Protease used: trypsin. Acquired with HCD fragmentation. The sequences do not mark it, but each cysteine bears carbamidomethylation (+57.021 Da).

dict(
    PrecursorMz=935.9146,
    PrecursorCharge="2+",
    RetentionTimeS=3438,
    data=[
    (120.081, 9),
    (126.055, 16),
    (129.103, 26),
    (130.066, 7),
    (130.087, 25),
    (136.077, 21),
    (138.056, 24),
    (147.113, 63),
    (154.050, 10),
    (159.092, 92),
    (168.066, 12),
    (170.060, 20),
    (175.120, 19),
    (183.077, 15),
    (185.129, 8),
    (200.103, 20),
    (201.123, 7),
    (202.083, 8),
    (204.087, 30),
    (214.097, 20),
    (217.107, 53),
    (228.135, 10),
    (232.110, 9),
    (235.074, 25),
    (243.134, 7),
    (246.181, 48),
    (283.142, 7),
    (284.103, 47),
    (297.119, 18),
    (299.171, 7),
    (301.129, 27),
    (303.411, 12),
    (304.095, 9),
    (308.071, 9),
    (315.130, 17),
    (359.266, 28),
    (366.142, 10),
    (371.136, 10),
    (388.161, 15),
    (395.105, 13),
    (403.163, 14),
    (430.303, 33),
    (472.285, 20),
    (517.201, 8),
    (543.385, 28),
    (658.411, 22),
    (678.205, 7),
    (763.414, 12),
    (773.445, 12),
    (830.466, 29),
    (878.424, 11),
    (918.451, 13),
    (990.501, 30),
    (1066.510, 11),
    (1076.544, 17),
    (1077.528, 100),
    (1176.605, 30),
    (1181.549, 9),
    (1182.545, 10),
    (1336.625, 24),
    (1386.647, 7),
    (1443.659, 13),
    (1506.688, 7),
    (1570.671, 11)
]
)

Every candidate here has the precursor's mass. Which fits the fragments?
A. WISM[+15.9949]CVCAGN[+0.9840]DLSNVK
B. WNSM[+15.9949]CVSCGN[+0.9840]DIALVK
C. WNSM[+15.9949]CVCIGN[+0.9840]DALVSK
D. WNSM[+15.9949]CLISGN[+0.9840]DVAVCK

B. b and y ions matched in the spectrum: 3 for A, 15 for B, 7 for C and 6 for D.

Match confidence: 99%
Identified fragments:
| m/z | ion |
|---|---|
| 147.11 | y1 |
| 246.18 | y2 |
| 359.27 | y3 |
| 430.30 | y4 |
| 543.39 | y5 |
| 658.41 | y6 |
| 773.45 | y7 |
| 830.47 | y8 |
| 990.50 | y9 |
| 1077.53 | y10 |
| 1176.61 | y11 |
| 1336.63 | y12 |
| 1570.67 | y14 |
| 301.13 | b2 |
| 388.16 | b3 |
| 129.10 | y1-H2O |
| 130.09 | y1-NH3 |
| 1506.69 | y14-CH4SO |
| 284.10 | b2-NH3 |
| 371.14 | b3-NH3 |
| 678.21 | b5-NH3 |
| 185.13 | internal IA |
| 202.08 | internal NS |
| 235.07 | internal SM[+15.9949] |
| 395.11 | internal SM[+15.9949]C |
| 159.09 | W immonium |